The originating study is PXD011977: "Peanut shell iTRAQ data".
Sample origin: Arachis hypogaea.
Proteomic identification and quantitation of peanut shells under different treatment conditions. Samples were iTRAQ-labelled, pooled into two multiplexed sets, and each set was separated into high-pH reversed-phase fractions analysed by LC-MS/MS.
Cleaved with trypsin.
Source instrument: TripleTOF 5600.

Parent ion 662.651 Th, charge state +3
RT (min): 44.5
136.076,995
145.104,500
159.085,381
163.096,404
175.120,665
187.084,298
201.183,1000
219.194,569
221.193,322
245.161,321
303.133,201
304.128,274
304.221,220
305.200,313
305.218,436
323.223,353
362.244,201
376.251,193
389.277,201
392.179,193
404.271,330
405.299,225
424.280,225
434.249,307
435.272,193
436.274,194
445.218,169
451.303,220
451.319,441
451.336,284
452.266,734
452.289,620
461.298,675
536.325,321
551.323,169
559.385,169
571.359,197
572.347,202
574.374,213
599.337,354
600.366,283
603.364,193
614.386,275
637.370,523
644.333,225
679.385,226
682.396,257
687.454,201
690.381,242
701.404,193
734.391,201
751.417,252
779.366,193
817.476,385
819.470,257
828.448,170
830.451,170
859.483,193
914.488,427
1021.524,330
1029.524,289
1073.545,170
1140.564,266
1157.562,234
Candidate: [iTRAQ8plex]-FFTEQDYNTFITR, almost certain
Mods: an iTRAQ 8-plex tag on the N-terminus | Order not fixed by the main ion series: F2-E4, F10-T12
Marked peaks: y1 (175.120), y4 (536.325), y5 (637.370), y6 (751.417), y7 (914.488), y8 (1029.524), y9 (1157.562), b1 (452.289), y6-NH3 (734.391), y9-NH3 (1140.564), b3-H2O (682.396), a1 (424.280), a2 (571.359), Imm-Y (136.076), tag ion (305.218)